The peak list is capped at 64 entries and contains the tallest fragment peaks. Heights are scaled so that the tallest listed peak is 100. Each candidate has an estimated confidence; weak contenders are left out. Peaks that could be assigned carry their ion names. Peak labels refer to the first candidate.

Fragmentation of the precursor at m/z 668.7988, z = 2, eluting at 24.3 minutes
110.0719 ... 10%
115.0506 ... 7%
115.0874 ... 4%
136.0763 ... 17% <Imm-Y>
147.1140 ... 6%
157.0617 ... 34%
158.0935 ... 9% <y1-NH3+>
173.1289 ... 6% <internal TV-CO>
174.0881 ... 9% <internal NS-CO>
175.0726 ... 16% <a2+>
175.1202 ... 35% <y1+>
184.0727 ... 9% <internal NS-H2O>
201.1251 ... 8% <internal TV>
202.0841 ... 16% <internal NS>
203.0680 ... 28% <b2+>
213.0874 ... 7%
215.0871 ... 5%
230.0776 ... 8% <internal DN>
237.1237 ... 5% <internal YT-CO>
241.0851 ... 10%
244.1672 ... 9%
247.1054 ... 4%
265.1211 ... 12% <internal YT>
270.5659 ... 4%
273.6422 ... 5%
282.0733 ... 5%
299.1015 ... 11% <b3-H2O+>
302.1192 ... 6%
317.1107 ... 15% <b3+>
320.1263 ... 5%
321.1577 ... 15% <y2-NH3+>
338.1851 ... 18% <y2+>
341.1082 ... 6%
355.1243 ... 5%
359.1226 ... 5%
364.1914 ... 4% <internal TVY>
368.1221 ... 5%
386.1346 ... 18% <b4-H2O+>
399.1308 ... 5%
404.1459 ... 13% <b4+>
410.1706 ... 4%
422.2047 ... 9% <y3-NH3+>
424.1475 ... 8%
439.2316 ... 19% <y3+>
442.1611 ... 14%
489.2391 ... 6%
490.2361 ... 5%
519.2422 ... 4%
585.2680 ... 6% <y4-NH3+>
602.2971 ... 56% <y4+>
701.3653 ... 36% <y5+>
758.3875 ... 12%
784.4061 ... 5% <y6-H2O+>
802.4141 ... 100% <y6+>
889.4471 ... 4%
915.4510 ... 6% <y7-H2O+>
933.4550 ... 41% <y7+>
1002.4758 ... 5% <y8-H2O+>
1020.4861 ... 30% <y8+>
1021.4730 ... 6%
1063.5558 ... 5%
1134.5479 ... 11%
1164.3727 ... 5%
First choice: SDNSMTVYTYR
Conf.: 0.99
PTMs: none; Formula: C56H85N15O21S; Mass error: +4.9 ppm; Intensity explained: 72%; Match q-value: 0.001; Neutral mass: 1335.583 Da

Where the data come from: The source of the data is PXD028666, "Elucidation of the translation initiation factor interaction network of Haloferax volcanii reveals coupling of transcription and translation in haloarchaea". The sample was prepared from Haloferax volcanii. The proteins were cleaved with trypsin. Measured on LTQ Orbitrap Velos (HCD).